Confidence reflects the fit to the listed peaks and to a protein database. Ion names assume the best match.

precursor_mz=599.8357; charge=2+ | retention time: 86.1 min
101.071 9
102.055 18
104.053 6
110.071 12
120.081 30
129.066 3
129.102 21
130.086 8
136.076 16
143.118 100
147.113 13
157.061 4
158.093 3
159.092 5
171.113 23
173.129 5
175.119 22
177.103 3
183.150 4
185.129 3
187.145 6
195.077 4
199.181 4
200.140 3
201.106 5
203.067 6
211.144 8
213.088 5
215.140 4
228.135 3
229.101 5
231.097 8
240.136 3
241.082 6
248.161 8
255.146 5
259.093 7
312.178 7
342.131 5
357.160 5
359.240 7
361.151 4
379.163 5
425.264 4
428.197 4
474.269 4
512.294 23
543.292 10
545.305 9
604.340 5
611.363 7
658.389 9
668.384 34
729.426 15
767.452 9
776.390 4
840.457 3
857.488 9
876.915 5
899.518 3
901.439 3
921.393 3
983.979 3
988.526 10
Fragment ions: 101.071 -> Q immonium, 104.053 -> M immonium, 158.093 -> y1-NH3, 175.119 -> y1, 183.150 -> a2, 211.144 -> b2, 359.240 -> y3, 474.269 -> y4, 543.292 -> y10^2, 545.305 -> y5, 658.389 -> y6, 729.426 -> y7, 840.457 -> y8-NH3, 857.488 -> y8, 988.526 -> y9
Match: IPMQAIAN(+0.98)ALR (99%)
Modifications: deamidation on N8 | Explained intensity: 21% | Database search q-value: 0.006

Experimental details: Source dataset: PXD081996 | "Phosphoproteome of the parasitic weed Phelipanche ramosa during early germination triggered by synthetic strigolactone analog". The study examines protein phosphorylation changes in conditioned seeds of the root parasitic weed branched broomrape during early germination induced by the synthetic strigolactone analog rac-GR24. Conditioned seeds were treated with GR24 or water for 30 min and 6 h, and peptides before and after phosphopeptide enrichment were profiled. Only one run is deposited here. Proteins were proteolysed with trypsin. Instrument = Orbitrap Exploris 240; fragmentation = HCD.